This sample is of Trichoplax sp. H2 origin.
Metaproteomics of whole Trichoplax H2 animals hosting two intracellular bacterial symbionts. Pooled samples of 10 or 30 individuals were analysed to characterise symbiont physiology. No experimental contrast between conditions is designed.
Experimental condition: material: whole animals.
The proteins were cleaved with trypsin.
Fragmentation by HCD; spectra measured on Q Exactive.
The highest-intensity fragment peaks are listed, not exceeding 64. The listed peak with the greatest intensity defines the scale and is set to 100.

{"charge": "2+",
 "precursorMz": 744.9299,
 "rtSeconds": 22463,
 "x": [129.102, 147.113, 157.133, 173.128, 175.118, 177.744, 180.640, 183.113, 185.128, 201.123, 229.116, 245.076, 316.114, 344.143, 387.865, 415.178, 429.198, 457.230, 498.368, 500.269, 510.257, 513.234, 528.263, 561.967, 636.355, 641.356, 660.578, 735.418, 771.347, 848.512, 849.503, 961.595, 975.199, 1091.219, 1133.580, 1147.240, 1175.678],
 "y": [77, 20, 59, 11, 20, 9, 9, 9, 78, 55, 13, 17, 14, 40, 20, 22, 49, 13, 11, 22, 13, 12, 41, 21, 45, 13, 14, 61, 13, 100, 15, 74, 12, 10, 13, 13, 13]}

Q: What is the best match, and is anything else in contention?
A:
1. LAEDVIIVTSSLTK (99%)

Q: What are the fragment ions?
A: 129.10: y1-18; 147.11: y1; 157.13: a2; 173.13: int VT-28; 183.11: int VT-18; 185.13: b2; 201.12: int VT; 245.08: int ED; 316.11: int AED; 344.14: int EDV; 429.20: b4; 457.23: int EDVI; 500.27: a5; 510.26: b5-18; 528.26: b5; 636.36: y6; 641.36: b6; 735.42: y7; 848.51: y8; 961.60: y9; 1175.68: y11

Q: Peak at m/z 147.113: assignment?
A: At m/z 147.113 the ion is y1, which denotes the last residue (K), charge 1+.

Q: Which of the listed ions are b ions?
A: b2, b4, b5 and b6.

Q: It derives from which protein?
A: Coatomer subunit gamma (TRIADDRAFT_55337, B3RUL7, Trichoplax adhaerens), residues 99 to 112.

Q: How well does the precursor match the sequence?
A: Theoretical m/z 744.9296; mass error +0.4 ppm.